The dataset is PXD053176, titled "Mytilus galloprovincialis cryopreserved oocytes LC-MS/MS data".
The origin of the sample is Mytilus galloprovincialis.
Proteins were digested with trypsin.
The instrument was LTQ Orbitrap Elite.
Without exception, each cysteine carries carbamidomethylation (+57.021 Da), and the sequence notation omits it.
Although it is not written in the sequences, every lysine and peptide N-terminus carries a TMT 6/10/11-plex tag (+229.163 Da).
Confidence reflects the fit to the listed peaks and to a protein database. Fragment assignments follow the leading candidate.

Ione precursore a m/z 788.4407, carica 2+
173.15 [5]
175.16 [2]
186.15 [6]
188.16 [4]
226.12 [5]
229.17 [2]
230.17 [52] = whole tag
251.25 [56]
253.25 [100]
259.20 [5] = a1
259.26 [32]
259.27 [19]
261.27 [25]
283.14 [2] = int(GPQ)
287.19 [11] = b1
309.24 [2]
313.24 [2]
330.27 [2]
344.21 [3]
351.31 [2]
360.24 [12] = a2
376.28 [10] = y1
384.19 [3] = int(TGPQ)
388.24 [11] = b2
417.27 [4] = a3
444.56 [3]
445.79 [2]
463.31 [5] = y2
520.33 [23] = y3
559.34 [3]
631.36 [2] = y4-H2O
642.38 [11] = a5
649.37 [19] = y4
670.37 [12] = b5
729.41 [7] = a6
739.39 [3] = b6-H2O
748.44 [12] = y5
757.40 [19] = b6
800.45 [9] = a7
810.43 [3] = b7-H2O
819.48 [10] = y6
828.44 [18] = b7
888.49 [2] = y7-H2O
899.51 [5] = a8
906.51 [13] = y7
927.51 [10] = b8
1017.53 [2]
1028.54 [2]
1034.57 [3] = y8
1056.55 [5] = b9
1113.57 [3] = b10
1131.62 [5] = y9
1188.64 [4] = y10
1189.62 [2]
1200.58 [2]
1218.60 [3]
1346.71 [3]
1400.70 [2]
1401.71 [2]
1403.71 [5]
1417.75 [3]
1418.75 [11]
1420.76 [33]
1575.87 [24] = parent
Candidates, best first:
1. GTGPQSAVEGSK, 99%
Calculated mass: 1574.8670 Da | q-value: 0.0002